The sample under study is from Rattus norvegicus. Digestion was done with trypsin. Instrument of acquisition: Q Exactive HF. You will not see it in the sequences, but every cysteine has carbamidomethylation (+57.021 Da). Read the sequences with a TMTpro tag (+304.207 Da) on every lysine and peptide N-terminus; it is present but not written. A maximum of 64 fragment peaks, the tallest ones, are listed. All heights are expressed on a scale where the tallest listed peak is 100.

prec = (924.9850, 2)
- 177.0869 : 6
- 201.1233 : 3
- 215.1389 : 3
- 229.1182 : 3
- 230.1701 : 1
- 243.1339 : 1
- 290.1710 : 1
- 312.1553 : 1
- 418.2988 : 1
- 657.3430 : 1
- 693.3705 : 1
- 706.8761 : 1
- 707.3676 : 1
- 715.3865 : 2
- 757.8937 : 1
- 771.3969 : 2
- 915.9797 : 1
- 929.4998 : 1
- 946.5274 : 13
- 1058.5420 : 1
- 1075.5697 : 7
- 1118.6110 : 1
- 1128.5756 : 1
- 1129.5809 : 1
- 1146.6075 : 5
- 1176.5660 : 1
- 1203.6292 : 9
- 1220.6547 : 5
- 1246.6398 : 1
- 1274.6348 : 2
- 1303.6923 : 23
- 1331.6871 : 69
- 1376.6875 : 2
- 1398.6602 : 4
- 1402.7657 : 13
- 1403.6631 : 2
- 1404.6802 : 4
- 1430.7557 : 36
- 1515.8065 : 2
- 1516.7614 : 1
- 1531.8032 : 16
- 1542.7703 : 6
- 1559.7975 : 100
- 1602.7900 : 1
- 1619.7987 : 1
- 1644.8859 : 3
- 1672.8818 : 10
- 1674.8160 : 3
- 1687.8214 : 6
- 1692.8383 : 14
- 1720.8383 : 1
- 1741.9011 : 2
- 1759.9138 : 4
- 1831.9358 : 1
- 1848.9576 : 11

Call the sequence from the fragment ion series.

Precursor: m/z 924.9850; charge: 2+; neutral mass: 1847.955 Da.

b ladder from the N-terminus, baseline proton = 1.007:
b1 418.2988: +417.2915 = L/I with the terminal +304.21
b? 946.5274: +528.2286 = an unassigned stretch
b? 1075.5697: +129.0423 = E
b? 1146.6075: +71.0378 = A
b? 1203.6292: +57.0217 = G
b? 1331.6871: +128.0579 = Q
b? 1430.7557: +99.0686 = V
b? 1559.7975: +129.0418 = E
b? 1672.8818: +113.0843 = L/I
b? 1759.9138: +87.0320 = S
MH+ minus water minus the last b ion: 71.04 = A

Combined: L<gap 528.2286>EAGQVELSA. These steps give only the mass of each gap. Each L may be isoleucine.

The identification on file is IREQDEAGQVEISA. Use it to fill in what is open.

- REQD: calculated 528.229, observed 528.2286
The peptide's calculated mass is 1847.955 Da.

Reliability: 99%
Peak labels:
y2 177.0869
internal IS 201.1233
internal EI-CO 215.1389
internal VE 229.1182
internal EI 243.1339
y3 290.1710
b1 418.2988
b9-H2O²⁺ 657.3430
b10-H2O²⁺ 706.8761
b10-NH3²⁺ 707.3676
b11-H2O²⁺ 771.3969
precursor-H2O²⁺ 915.9797
b5-NH3 929.4998
b5 946.5274
b6-NH3 1058.5420
b6 1075.5697
a7 1118.6110
b7-NH3 1129.5809
b7 1146.6075
b8 1203.6292
a9 1303.6923
b9 1331.6871
a10 1402.7657
b10 1430.7557
a11 1531.8032
b11-NH3 1542.7703
b11 1559.7975
a12 1644.8859
b12 1672.8818
b13-H2O 1741.9011
b13 1759.9138
precursor 1848.9576